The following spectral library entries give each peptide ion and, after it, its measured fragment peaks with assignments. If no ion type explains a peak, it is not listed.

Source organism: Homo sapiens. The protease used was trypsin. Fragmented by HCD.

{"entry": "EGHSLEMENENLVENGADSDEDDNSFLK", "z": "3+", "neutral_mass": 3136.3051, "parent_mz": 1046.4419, "x": [226.083, 244.094, 260.199, 358.137, 411.164, 506.238, 578.737, 608.346, 626.755, 635.280, 635.762, 653.297, 683.297, 683.785, 692.302, 723.370, 784.334, 838.396, 891.889, 913.378, 967.437, 1027.418, 1082.464, 1156.465, 1169.504, 1270.510, 1284.530, 1355.581, 1383.592, 1412.589, 1482.644, 1526.642, 1527.638, 1637.657, 1638.671], "intensity": [15, 26, 16, 17, 16, 14, 36, 25, 21, 27, 74, 45, 65, 18, 93, 34, 35, 35, 15, 42, 41, 24, 36, 43, 69, 50, 100, 23, 44, 39, 18, 17, 24, 16, 22], "assignment": ["internal-EN-H2O", "internal-EN", "y2", "internal-NEN", "b4", "b5-H2O", "b10^2", "y5", "b11-H2O^2", "b6-H2O", "b11^2", "b6", "b12-H2O^2", "b12-NH3^2", "b12^2", "y6", "b7", "y7", "b16^2", "b8", "y8", "b9", "y9", "b10", "y10", "b11", "y11", "y12", "b12", "y13", "b13", "y14", "y14 iso1", "y15-H2O", "y15-NH3"]}
Confidence in the match: almost certain, 99%